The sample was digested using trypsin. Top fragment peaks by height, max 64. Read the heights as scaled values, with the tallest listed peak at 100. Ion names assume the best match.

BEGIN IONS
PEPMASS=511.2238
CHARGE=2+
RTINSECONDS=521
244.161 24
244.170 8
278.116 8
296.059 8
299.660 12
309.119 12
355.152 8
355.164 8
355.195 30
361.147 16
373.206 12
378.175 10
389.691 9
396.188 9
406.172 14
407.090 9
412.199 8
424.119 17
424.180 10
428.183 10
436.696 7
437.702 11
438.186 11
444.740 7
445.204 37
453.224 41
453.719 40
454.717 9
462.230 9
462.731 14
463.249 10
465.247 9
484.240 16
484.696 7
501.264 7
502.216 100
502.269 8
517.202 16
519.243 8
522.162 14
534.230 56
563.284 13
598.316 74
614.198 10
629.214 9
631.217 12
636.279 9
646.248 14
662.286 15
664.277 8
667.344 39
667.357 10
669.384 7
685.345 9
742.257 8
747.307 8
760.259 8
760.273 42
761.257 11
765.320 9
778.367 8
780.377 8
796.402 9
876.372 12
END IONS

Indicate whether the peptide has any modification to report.
Yes, specifically phosphorylation on S3.

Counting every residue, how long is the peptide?
8 residues long.

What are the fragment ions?
244.17 = y2; 373.21 = y3; 501.26 = y4; 598.32 = y5; 299.66 = y5²⁺; 765.32 = y6; 424.12 = b3; 355.20 = y3-H2O; 484.24 = y4-NH3; 667.34 = y6-H3PO4; 747.31 = y6-H2O; 438.19 = y7-H2O²⁺; 407.09 = b3-NH3; 631.22 = b5-H2O; 760.27 = b6-H2O; 761.26 = b6-NH3; 462.23 = prec-H3PO4²⁺; 502.22 = prec-H2O²⁺

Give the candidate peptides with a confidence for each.
#1 QQS(ph)PQEPK	0.99